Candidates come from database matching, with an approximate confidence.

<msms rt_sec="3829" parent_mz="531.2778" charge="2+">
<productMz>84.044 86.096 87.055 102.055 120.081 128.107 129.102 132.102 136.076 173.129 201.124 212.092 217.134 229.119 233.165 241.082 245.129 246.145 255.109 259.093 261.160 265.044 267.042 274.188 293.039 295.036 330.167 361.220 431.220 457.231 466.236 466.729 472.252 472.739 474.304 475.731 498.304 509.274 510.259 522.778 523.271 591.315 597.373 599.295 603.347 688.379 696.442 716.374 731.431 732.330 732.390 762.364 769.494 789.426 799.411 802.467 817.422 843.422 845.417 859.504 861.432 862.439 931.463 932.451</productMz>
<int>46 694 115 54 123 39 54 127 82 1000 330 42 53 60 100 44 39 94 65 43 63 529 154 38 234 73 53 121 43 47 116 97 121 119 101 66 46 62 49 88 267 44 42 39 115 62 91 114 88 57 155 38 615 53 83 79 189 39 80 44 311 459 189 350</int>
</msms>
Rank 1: SLEEELSRV
Reliability: firm
Also possible: nothing close
Modifications: none
Mass error: +0.9 ppm
Matched intensity: 36%
Source protein: Leucine-rich repeat-containing protein 45 (LRRC45, Q96CN5)
Taxon: Homo sapiens
Fragment assignments:
- y2, 274.188
- y3, 361.220
- y4, 474.304
- y5, 603.347
- y6, 732.390
- y7, 861.432
- y7++, 431.220
- b2, 201.124
- b3, 330.167
- b8++, 472.739
- y7-H2O, 843.422
- a2, 173.129
- immonium E-H2O, 84.044
- immonium L/I, 86.096
- immonium E, 102.055
Likely also present: SLDRPFTNL, charge 2, m/z 531.78; its peaks: y1 132.102, y2 246.145, b4 472.252, y5 591.315, b6 716.374, b7 817.422, y7 862.439, b8 931.463

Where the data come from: Sample organism: Homo sapiens. Sample details: run type: fraction series; strain: SK-N-MC expressing HLA-A*02:01; material: cells; health: Ewing sarcoma; treatment: interferon gamma; dose: 100 IU/mL; time: 24 h; extract: HLA class I peptides (bb7.2 immunoprecipitation); fraction: 2. Data were acquired on peptides that had not been treated with a protease. Setup: Orbitrap Fusion, HCD.